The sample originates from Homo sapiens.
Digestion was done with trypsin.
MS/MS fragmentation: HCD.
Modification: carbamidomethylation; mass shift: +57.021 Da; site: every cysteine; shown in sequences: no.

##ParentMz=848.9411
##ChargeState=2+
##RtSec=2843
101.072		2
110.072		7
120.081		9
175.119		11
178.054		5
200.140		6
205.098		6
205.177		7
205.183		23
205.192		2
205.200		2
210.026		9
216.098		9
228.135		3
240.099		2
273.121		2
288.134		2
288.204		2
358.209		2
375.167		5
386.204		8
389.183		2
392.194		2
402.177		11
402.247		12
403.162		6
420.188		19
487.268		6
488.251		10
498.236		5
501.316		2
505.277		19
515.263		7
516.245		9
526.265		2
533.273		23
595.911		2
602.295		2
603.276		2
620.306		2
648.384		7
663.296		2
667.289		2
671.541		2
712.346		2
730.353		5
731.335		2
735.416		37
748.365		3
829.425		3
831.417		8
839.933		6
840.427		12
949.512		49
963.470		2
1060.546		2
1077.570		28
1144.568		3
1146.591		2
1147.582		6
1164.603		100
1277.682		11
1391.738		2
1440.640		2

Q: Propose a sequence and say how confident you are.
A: FGTNISQVN(+0.98)SFVNLR, probability 0.99

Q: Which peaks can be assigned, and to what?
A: y1 175.12; y2 288.20; y3 402.25; y4 501.32; y5 648.38; y6 735.42; y8 949.51; y9 1077.57; y10 1164.60; y11 1277.68; y12 1391.74; b2 205.10; b4 420.19; b5 533.27; b6 620.31; b7 748.37; y9-NH3 1060.55; y10-H2O 1146.59; y10-NH3 1147.58; b3-H2O 288.13; b4-H2O 402.18; b4-NH3 403.16; b5-H2O 515.26; b5-NH3 516.25; b6-H2O 602.30; b6-NH3 603.28; b7-H2O 730.35; b7-NH3 731.34; b8-H2O 829.43; a4 392.19; a5 505.28; parent-H2O(2+) 839.93; parent-NH3(2+) 840.43; int. NI-CO 200.14; int. TN 216.10; int. NI 228.14; int. GTN 273.12; int. GTNI 386.20; immonium Q 101.07; immonium F 120.08

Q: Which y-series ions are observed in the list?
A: y1, y2, y3, y4, y5, y6, y8, y9, y10, y11 and y12.

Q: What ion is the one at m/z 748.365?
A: m/z 748.365 is b7: the first 7 residues (FGTNISQ), charge 1+.

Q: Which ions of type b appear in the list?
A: b2, b4, b5, b6 and b7.

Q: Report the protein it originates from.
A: Zinc finger protein 202 (ZNF202, O95125), residues 370 to 384.